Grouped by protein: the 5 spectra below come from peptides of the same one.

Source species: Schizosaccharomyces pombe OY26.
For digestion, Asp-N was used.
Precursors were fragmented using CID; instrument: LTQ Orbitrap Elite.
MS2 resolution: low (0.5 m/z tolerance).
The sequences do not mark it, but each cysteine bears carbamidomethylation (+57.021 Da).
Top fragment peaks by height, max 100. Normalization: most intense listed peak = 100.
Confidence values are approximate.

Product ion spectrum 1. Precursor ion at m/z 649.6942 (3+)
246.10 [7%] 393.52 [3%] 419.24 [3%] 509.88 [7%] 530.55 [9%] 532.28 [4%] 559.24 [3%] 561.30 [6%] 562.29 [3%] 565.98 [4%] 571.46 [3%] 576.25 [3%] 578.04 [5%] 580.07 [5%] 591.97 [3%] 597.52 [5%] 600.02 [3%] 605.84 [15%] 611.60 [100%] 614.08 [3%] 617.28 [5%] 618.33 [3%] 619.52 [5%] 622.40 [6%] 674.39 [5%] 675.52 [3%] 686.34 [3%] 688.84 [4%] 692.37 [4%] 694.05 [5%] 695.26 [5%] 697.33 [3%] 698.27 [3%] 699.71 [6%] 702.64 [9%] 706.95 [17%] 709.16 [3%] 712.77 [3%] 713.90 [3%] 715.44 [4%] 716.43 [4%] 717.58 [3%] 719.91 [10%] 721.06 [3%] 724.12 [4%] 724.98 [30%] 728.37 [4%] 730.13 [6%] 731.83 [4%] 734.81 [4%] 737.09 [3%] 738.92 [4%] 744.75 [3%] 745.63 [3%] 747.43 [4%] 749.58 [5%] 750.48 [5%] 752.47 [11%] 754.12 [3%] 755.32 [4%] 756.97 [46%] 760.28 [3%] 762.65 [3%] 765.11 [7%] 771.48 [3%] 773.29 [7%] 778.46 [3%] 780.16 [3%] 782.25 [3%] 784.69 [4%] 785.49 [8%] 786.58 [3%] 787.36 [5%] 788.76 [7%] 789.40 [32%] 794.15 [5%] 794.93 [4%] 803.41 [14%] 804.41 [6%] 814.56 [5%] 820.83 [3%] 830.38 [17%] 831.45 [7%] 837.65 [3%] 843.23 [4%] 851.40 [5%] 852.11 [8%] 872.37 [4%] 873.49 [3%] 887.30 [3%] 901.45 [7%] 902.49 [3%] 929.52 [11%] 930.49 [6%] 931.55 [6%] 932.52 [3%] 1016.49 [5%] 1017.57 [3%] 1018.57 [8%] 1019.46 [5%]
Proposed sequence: DFRLIGQVSKELWEVK
Confidence: 0.99
Fragment matches:
561.30 → y4
674.39 → y5
803.41 → y6
931.55 → y7
1018.57 → y8
611.60 → y15 3+
419.24 → b3
532.28 → b4
830.38 → b7
929.52 → b8
1016.49 → b9
562.29 → y4 M+1
804.41 → y6 M+1
831.45 → b7 M+1
930.49 → b8 M+1
932.52 → y7 M+1
1017.57 → b9 M+1
1019.46 → y8 M+1

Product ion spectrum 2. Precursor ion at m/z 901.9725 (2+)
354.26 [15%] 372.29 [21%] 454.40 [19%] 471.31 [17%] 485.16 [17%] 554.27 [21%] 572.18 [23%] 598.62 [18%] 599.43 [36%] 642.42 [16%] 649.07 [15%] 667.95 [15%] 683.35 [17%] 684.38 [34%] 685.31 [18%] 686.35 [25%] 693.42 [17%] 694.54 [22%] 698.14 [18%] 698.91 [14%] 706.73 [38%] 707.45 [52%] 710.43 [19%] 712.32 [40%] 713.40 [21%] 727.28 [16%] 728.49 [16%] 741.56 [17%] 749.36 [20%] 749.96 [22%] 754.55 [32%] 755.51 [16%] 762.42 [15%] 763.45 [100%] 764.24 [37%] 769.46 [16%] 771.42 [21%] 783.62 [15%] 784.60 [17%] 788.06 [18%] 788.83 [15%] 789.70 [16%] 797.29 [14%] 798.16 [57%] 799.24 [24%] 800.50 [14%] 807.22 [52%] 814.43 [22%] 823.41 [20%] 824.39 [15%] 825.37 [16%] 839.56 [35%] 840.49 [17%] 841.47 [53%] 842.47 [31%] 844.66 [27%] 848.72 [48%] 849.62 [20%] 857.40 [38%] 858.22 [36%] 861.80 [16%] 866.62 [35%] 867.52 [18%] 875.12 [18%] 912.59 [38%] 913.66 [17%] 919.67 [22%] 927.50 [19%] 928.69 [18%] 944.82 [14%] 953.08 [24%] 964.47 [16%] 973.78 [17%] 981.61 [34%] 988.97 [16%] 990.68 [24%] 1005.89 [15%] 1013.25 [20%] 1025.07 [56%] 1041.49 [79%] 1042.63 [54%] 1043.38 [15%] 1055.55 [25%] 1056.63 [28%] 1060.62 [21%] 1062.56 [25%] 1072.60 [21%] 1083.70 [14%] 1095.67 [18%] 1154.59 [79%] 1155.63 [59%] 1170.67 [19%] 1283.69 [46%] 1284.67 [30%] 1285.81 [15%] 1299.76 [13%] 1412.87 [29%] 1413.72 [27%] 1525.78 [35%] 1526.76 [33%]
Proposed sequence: DKVQKLEAEIEELSTA
Confidence: 0.99
Fragment matches:
762.42 → y7
844.66 → y15 2+
471.31 → b4
599.43 → b5
712.32 → b6
841.47 → b7
912.59 → b8
1041.49 → b9
1154.59 → b10
1283.69 → b11
1525.78 → b13
763.45 → b13 2+
857.40 → b15 2+
823.41 → b7-H2O
684.38 → a6
713.40 → b6 M+1
842.47 → b7 M+1
913.66 → b8 M+1
1042.63 → b9 M+1
1155.63 → b10 M+1
1284.67 → b11 M+1
1526.76 → b13 M+1

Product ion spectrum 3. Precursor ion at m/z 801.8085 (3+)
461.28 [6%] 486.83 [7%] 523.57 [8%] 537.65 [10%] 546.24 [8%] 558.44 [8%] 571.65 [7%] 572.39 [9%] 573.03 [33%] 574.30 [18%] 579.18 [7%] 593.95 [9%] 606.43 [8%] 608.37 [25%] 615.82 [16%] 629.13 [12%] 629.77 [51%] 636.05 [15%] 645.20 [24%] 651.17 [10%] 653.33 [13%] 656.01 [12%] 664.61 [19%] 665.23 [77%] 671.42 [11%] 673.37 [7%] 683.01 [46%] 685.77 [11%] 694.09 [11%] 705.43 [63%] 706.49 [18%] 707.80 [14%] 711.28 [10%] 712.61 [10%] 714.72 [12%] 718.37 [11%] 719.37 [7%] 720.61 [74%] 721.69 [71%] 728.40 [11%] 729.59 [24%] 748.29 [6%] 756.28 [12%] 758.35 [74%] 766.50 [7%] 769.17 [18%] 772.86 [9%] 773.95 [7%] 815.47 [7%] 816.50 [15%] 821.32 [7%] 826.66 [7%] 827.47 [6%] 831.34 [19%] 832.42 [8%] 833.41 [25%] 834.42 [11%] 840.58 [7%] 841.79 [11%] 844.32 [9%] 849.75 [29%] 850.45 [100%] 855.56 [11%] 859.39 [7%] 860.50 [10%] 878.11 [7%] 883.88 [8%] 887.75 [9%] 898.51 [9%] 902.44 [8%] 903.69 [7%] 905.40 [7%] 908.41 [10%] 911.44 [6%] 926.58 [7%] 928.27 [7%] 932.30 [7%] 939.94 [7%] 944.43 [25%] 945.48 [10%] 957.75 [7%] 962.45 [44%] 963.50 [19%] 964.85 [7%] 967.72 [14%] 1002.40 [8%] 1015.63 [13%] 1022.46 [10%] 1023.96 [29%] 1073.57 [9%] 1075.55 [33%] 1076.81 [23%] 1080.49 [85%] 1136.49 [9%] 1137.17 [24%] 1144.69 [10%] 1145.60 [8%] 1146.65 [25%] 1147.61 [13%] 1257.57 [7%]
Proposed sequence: DGLKSRVVFAALALEQPHILLL
Confidence: 0.99
Fragment matches:
608.37 → y5
705.43 → y6
833.41 → y7
962.45 → y8
1075.55 → y9
1146.65 → y10
756.28 → b7
1073.57 → b10
573.03 → b11 2+
1257.57 → b12
629.77 → b12 2+
665.23 → b13 2+
850.45 → b16 2+
898.51 → b17 2+
683.01 → b19 3+
1080.49 → b20 2+
720.61 → b20 3+
758.35 → b21 3+
728.40 → a7
1144.69 → y21 2+ or b11
706.49 → y6 M+1
834.42 → y7 M+1
963.50 → y8 M+1
1147.61 → y10 M+1

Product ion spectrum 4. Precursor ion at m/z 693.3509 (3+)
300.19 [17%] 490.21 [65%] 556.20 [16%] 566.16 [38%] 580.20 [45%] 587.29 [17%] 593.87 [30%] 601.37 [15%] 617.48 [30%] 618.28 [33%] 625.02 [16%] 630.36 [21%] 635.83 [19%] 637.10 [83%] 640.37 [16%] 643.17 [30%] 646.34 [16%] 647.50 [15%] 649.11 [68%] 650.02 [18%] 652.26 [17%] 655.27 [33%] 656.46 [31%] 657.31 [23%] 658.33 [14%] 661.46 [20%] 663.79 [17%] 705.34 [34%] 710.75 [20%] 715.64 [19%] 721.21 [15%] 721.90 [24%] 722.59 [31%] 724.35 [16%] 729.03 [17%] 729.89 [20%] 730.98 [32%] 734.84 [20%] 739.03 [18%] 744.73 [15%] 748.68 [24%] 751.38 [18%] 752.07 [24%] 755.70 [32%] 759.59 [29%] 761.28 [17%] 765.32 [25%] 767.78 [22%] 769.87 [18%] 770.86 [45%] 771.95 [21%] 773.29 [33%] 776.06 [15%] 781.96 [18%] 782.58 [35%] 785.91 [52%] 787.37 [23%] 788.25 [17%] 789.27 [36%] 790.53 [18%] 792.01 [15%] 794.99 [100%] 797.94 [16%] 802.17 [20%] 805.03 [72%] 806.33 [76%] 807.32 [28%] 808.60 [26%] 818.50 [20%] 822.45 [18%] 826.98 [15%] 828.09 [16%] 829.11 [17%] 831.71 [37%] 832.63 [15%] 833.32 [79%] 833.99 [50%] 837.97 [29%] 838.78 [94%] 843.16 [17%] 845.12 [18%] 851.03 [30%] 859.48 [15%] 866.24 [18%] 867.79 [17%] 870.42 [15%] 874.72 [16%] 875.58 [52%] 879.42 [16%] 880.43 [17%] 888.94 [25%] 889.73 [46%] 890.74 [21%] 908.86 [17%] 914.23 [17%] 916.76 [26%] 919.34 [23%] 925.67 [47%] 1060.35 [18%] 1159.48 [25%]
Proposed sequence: DPIFERSASGVLTSQPMSR
Confidence: 0.98
Fragment matches:
490.21 → y4
618.28 → y5
705.34 → y6
806.33 → y7
919.34 → y8
617.48 → y12 2+
739.03 → y14 2+
655.27 → y18 3+
1060.35 → b10
1159.48 → b11
580.20 → b11 2+
637.10 → b12 2+
730.98 → b14 2+
794.99 → b15 2+
908.86 → b17 2+
807.32 → y7 M+1

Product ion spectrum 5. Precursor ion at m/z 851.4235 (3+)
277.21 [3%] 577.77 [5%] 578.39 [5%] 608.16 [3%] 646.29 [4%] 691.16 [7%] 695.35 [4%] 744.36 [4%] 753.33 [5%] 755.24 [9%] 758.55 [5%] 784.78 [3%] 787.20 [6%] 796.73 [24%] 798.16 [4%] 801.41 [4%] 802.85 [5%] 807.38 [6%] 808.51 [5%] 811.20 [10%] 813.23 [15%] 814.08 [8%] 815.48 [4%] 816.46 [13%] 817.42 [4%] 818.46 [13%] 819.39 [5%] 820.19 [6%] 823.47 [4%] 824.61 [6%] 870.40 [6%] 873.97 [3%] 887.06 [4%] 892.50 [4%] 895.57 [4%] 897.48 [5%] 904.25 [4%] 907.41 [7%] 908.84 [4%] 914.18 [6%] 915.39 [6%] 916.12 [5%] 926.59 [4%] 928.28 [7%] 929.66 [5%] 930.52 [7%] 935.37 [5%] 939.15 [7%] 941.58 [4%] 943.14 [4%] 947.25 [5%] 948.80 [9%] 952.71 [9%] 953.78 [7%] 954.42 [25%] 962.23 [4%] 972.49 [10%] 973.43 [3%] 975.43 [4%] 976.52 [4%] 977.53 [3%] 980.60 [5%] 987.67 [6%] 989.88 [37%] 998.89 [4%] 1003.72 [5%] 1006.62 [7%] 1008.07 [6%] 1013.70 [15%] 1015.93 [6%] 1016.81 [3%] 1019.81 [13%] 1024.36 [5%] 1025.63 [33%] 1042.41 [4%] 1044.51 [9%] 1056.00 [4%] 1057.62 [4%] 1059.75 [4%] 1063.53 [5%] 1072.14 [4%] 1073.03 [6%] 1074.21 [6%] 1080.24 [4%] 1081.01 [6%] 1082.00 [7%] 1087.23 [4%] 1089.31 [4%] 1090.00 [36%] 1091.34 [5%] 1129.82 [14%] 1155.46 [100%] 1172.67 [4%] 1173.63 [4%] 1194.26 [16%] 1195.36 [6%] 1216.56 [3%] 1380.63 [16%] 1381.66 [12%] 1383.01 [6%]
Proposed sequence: DKMEAAGLVEKPEPPRQFSFEF
Confidence: 0.99
Fragment matches:
1057.62 → y8
1380.63 → y11
755.24 → y12 2+
954.42 → y16 2+
989.88 → y17 2+
1090.00 → y19 2+
1155.46 → y20 2+
813.23 → y21 3+
646.29 → b6
816.46 → b8
915.39 → b9
1044.51 → b10
1172.67 → b11
1129.82 → b20 2+
1194.26 → b21 2+
897.48 → b9-H2O
796.73 → b21 3+ or b15 2+
817.42 → b8 M+1
1173.63 → b11 M+1
1381.66 → y11 M+1

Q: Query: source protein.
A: Uncharacterized ABC transporter ATP-binding protein C16H5.08c (SPBC16H5.08c, O42943).

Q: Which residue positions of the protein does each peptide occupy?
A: DPIFERSASGVLTSQPMSR (56-74), DKVQKLEAEIEELSTA (158-173), DKMEAAGLVEKPEPPRQFSFEF (356-377), DGLKSRVVFAALALEQPHILLL (515-536), DFRLIGQVSKELWEVK (568-583).

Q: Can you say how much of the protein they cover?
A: Sequence coverage: 95/618 residues, 15%.